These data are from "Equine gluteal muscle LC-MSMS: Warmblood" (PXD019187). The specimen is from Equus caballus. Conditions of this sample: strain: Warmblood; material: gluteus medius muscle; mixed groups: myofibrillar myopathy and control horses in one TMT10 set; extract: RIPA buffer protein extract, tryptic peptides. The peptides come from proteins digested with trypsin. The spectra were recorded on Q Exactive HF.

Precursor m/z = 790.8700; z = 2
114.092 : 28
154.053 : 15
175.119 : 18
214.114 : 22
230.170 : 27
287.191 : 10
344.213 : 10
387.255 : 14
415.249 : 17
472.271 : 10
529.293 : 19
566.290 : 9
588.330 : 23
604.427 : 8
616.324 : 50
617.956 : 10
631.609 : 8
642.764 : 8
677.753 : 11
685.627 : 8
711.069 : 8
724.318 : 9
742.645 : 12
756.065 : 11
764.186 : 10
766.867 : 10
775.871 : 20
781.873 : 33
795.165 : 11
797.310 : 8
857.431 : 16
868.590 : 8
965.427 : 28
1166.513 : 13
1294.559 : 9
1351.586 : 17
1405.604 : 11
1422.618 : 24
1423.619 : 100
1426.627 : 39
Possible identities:
* (+229.16)-GGAGGSPGSSSGSGSSR: 99%
Theoretical neutral mass: 1579.7389 Da; Mass error: -8.5 ppm
Annotation: y1 = 175.119, tag ion = 230.170, b1 = 287.191, b2 = 344.213, a3 = 387.255, b3 = 415.249, b4 = 472.271, b5 = 529.293, a6 = 588.330, b6 = 616.324, y8 = 724.318, p-18^2 = 781.873, b9 = 857.431, y11 = 965.427, y16 = 1294.559